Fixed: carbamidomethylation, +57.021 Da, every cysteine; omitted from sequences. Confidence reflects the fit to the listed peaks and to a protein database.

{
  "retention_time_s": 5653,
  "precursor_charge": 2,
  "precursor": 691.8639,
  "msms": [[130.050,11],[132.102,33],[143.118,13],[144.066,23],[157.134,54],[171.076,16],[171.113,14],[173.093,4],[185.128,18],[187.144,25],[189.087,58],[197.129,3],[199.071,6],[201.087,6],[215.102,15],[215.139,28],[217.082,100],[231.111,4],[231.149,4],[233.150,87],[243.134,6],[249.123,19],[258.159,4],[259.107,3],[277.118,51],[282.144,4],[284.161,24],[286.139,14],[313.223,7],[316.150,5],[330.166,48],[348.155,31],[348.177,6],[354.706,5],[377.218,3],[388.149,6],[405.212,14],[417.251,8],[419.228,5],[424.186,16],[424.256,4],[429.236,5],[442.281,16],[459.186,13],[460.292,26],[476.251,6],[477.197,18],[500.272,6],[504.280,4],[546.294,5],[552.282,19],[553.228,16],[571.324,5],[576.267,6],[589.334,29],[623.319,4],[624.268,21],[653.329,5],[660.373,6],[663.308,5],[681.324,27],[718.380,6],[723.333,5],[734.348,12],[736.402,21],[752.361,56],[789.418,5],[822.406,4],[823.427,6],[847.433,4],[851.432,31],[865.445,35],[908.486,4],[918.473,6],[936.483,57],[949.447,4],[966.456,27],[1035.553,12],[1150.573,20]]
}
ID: AIKFEFEAVDTI
Confidence in the match: 99%
Alternatives: none
Formula: C65H99N13O20; Theoretical neutral mass: 1381.7129 Da; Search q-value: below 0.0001; Measured neutral mass: 1381.713 Da
Marked peaks: 132.102: y1, 233.150: y2, 348.177: y3, 185.128: b2, 313.223: b3, 460.292: b4, 589.334: b5, 736.402: b6, 865.445: b7, 936.483: b8, 1035.553: b9, 1150.573: b10, 215.139: y2-H2O, 330.166: y3-H2O, 429.236: y4-H2O, 500.272: y5-H2O, 442.281: b4-H2O, 571.324: b5-H2O, 847.433: b7-H2O, 918.473: b8-H2O, 157.134: a2, 908.486: a8, 286.139: int AVD, 316.150: int VDT, 348.155: int FEA, 405.212: int KFE, 424.186: int FEF, 477.197: int EFEA, 552.282: int KFEF, 553.228: int FEFE

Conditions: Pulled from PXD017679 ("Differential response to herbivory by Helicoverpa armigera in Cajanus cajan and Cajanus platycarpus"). Sampled organism(s): Cajanus cajan. Leaf protein extraction, FASP digestion with trypsin, C18 stage-tip cleanup, LC-MS/MS on Q Exactive HF. The sample: material: leaf. Protease used: trypsin. The experiment used Q Exactive HF as its mass spectrometer.